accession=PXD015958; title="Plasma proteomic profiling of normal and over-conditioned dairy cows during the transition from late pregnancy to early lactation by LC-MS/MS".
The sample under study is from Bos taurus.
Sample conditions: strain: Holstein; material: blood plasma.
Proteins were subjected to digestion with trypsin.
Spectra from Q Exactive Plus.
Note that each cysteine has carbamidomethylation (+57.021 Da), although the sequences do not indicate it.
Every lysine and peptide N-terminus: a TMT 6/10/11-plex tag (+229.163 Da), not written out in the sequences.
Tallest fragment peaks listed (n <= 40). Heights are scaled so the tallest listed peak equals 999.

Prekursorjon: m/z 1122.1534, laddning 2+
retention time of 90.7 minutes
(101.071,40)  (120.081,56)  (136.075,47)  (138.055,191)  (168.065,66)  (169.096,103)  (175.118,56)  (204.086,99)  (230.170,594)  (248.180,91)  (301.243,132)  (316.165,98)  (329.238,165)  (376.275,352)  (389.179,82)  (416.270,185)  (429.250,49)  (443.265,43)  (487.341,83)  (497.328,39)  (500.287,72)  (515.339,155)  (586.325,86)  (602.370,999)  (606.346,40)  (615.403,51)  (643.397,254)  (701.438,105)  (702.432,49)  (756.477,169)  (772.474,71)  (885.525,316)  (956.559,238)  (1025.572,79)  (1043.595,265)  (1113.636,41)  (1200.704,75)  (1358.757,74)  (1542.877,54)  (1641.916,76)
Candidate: VSVQLEASPAFLAVPEK
Assignment confidence: 0.99
Other candidates: n/a
Theoretical neutral mass: 2242.2979 Da
Mass error: -2.5 ppm
Share of listed intensity explained: 84%
Backbone bonds with an ion: 13 of 16
Source protein: Alpha-2-macroglobulin (A2M, Q7SIH1)
Observed mass: 2242.292 Da
Stretches of unproven order: P9-F11, P15-E16
Peak annotations:
602.370: y3
230.170: whole tag
376.275: y1
885.525: b6
1043.595: b8
643.397: b4
956.559: b7
416.270: b2
756.477: b5
329.238: b1
515.339: b3
301.243: a1
701.438: y4
169.096: PA internal
316.165: PAF internal
487.341: a3
1025.572: b8-18
1200.704: y9
1358.757: b11
500.287: PAFLA internal
772.474: y5
120.081: immonium F
1542.877: b13
615.403: a4
429.250: PAFL internal
1113.636: p-17(2+)
101.071: immonium Q
497.328: b3-18